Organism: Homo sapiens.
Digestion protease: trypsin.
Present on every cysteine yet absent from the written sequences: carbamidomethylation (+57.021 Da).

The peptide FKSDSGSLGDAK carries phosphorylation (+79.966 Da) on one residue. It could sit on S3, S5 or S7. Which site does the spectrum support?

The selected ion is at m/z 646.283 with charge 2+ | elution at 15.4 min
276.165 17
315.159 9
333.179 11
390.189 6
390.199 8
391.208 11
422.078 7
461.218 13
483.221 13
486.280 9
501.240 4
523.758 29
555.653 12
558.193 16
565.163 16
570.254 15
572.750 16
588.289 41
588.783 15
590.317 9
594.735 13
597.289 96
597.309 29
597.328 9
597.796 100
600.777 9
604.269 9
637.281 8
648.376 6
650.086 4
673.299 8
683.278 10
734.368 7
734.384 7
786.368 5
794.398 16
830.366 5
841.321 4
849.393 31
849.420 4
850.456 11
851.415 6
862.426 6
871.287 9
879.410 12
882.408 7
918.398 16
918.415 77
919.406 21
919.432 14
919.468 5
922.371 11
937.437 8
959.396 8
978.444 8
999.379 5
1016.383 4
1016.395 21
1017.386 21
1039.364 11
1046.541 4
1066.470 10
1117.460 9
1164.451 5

Compatible with b4 at 558.193, y8 at 734.368 and y9 at 849.393: S3. Not compatible: S5. Compatible with b4 at 558.193, y6 at 590.317 and y9 at 849.393: S3. Not compatible: S7. It is on S3, making the peptide FKS(+79.97)DSGSLGDAK.

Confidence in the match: 99%
Ions assigned: y3 +DAK (333.179) | y4 +G (390.199) | y6 +SL (590.317) | y8 +SG (734.368) | y9 +D (849.393) | y10 +S(+79.97) (1016.395) | y11²⁺ +K (572.750) | b4 (558.193) | b9 (959.396) | y10-H3PO4 (918.415) | y10-NH3 (999.379) | y11-H3PO4²⁺ (523.758) | b6-H3PO4 (604.269) | prec-H3PO4²⁺ (597.289) | prec-H2O²⁺ (637.281) | prec-H3PO4²⁺ M+1 (597.796)